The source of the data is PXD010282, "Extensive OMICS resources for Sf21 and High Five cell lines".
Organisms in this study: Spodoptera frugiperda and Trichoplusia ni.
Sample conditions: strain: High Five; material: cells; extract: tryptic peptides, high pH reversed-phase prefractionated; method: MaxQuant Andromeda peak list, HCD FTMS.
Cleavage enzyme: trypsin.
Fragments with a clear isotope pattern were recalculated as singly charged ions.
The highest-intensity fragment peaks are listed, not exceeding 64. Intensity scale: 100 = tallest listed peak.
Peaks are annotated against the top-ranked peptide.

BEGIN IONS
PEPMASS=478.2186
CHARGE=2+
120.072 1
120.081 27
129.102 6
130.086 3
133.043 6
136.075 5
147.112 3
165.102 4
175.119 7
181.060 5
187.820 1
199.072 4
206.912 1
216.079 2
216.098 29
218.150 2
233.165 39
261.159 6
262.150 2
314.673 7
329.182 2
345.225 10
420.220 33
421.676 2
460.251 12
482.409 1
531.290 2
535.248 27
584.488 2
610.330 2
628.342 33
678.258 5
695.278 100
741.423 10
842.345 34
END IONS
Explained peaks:
- y1, 175.119
- y2, 262.150
- y4, 420.220
- y5, 535.248
- y6, 695.278
- y7, 842.345
- y7++, 421.676
- b2, 261.159
- a2, 233.165
- immonium F, 120.081
- immonium C(cam), 133.043
Top candidate: LFC[Carbamidomethyl]DGTSR, confident
Mods: carbamidomethylation on C3
Theoretical neutral mass: 954.4229 Da
Bonds covered: 6 of 7
Organism: Trichoplusia ni
Neutral mass: 954.423 Da